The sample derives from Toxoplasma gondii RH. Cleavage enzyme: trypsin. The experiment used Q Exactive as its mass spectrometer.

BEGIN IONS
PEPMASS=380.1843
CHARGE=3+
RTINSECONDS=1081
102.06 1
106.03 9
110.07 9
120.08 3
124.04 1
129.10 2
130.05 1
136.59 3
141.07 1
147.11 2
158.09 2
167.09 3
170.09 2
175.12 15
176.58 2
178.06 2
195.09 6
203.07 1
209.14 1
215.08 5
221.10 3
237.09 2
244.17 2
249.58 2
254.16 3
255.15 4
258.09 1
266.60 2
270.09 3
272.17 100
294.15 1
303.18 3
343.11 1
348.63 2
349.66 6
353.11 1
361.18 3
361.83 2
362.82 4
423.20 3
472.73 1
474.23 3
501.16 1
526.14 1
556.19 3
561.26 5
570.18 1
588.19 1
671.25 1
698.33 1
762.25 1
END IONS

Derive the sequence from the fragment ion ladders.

The precursor m/z of 380.1843 at charge 3+ translates to a neutral mass of 1137.531 Da.

y series | from C-terminus | start H2O + H+ (19.018):
y1 175.12: +156.10 = R
y2 303.18: +128.06 = Q
y4 561.26: +258.08 = perhaps E + E
y5 698.33: +137.07 = H
From the final y ion to the whole peptide (MH+): 440.21 = a gap, not read here

Starting from a proton (1.007), the b series reads from the N-terminus:
b2 195.09: +194.08 = a mass that would fit G + H
b3 294.15: +99.06 = V

Between the cleavages of b 294.15 and y 698.33, by the precursor mass: 147.07 = F

These singly charged ions give only part of the sequence: <194.08>VFH<258.08>QR.

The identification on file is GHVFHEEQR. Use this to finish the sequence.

GH weighs 194.080, for the gap of 194.08.
EE weighs 258.085, for the gap of 258.08.
Peptide mass: 1137.532 Da (calculated).

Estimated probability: 0.99
Marked peaks:
102.06: imm. E
110.07: imm. H
120.08: imm. F
158.09: y1-NH3+
167.09: a2+
175.12: y1+
195.09: b2+
294.15: b3+
303.18: y2+
349.66: y5++
361.18: y8+++
423.20: y6++
472.73: y7++
561.26: y4+
698.33: y5+